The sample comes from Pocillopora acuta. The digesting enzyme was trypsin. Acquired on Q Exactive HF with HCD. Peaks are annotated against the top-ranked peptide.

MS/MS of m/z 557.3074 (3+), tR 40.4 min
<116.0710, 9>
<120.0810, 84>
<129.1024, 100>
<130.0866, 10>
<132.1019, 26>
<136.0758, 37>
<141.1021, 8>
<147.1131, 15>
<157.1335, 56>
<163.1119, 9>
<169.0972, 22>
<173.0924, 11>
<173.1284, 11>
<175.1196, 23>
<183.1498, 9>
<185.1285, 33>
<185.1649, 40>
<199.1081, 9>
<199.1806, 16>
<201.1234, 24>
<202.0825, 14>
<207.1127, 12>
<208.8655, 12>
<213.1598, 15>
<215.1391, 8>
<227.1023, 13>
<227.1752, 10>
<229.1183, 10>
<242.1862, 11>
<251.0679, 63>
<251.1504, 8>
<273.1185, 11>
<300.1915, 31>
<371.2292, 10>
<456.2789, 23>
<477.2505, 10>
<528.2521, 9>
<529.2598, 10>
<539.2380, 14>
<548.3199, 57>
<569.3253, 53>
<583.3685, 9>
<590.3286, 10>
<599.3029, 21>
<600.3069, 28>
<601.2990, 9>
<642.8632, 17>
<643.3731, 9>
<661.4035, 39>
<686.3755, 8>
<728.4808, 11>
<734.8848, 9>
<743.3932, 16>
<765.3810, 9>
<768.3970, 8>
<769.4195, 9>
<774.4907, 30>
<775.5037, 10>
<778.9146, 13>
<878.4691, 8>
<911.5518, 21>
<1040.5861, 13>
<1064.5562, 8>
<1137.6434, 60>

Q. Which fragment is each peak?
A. 175.1196 -> y1, 548.3199 -> y4, 661.4035 -> y5, 774.4907 -> y6, 911.5518 -> y7, 456.2789 -> y7 2+, 1040.5861 -> y8, 1137.6434 -> y9, 569.3253 -> y9 2+, 642.8632 -> y10 2+, 686.3755 -> y11 2+, 743.3932 -> y12 2+, 778.9146 -> y13 2+, 185.1285 -> b2, 734.8848 -> y12-NH3 2+, 157.1335 -> a2, 199.1081 -> internal-PE-CO, 199.1806 -> internal-LL-CO, 202.0825 -> internal-NS, 227.1023 -> internal-PE, 227.1752 -> internal-LL, 251.1504 -> internal-HL, 273.1185 -> internal-ANS, 590.3286 -> internal-PEHLL, 120.0810 -> F immonium, 136.0758 -> Y immonium

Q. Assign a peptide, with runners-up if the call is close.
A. LANSFPEHLLPYLR
Confidence: 0.99